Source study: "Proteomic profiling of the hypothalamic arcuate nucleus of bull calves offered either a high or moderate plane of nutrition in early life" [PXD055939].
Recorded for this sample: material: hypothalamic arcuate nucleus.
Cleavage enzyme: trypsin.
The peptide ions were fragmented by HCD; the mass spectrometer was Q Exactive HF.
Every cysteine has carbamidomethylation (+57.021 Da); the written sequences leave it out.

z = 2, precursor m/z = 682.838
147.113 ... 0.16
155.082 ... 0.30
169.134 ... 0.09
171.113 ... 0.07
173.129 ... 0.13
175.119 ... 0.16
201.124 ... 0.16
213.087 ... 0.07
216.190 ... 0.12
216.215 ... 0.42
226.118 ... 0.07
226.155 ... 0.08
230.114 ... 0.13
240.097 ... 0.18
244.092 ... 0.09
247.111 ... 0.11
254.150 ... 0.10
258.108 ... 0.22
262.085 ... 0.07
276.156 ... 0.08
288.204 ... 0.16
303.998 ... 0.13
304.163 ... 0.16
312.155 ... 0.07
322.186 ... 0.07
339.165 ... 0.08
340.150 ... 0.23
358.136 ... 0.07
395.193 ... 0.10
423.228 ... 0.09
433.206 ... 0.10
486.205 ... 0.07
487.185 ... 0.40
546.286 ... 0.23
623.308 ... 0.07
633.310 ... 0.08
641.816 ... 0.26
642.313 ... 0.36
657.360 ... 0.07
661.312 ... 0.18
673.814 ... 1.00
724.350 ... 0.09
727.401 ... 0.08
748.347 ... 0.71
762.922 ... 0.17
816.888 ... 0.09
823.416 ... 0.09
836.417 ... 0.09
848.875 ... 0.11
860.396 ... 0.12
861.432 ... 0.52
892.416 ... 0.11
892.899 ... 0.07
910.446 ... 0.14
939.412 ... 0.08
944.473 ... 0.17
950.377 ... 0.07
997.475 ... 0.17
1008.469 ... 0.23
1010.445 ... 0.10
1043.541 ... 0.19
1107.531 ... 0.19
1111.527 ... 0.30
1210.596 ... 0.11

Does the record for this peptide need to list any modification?
No, none to report.

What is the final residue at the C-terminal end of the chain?
Lysine (K).

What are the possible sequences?
GPVNSSVTAEFEK - 99%

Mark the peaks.
147.113 y1; 276.156 y2; 423.228 y3; 623.308 y5; 724.350 y6; 823.416 y7; 910.446 y8; 997.475 y9; 1111.527 y10; 1210.596 y11; 155.082 b2; 254.150 b3; 226.155 a3
Another precursor seems to contribute: QEVM(+15.99)ISDLEER (2+, m/z 682.82): 175.119 y1; 258.108 b2; 304.163 y2; 433.206 y3; 546.286 y4; 661.312 y5; 748.347 y6; 861.432 y7; 1008.469 y8; 1107.531 y9